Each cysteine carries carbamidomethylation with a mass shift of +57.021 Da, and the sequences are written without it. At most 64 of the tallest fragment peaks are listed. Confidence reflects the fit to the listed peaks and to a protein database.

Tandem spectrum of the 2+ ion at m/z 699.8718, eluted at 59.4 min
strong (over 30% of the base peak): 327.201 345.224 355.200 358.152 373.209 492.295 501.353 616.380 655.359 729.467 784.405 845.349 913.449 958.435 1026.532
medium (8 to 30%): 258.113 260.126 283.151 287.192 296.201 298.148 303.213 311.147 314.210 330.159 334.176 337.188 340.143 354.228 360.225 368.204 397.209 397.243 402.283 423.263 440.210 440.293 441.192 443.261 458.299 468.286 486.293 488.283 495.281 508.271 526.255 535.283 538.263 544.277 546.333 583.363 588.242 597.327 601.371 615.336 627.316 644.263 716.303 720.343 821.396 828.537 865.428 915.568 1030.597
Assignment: TASLLEEYFGIR (confidence 0.99)
Modified residues: none | Calculated monoisotopic mass: 1397.7191 Da | Mass error: +7.1 ppm | Share of listed intensity explained: 36% | Cleavages seen: 7 of 11 | Protein match: Predicted protein (LOC123427142, F2DY97) | Precursor neutral mass: 1397.729 Da | Residues the ladder does not order: T1-S3, G10-R12
Matched peaks: 345.224 = y3; 492.295 = y4; 655.359 = y5; 784.405 = y6; 913.449 = y7; 1026.532 = y8; 260.126 = b3; 373.209 = b4; 486.293 = b5; 615.336 = b6; 355.200 = b4-18; 468.286 = b5-18; 597.327 = b6-18; 458.299 = a5; 296.201 = int. SLL-18; 314.210 = int. SLL

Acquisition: This sample is of Hordeum vulgare origin. Peptides were generated by digestion with trypsin. Source instrument: maXis.